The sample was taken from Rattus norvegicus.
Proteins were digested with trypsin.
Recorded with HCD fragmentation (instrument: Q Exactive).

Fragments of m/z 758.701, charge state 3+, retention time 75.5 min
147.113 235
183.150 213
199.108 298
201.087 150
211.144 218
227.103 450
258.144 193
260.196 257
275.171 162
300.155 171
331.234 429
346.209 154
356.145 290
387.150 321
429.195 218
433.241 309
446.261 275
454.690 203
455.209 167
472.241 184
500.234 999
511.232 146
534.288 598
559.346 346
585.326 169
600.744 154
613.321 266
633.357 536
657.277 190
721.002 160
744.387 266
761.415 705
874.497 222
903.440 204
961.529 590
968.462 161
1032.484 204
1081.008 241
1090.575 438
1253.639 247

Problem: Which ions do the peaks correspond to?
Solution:
ion	m/z
y1 +K	147.113
y2 +Q	275.171
y3 +A	346.209
y4 +S	433.241
y5 +T	534.288
y6 +V	633.357
y7 +Q	761.415
y8 +I	874.497
y9 +S	961.529
y10 +E	1090.575
y11 +Y	1253.639
y16²⁺	903.440
y18²⁺ +EE	1032.484
y19²⁺ +P	1081.008
y19³⁺	721.002
b2 +IP	211.144
b9²⁺	511.232
y2-NH3	258.144
y7-NH3	744.387
a2	183.150
internal PE-CO	199.108
internal PE	227.103
internal PEE	356.145
internal PEEVSD	657.277

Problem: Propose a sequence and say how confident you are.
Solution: IPEEVSDHNYESIQVTSAQK (prob. 0.99)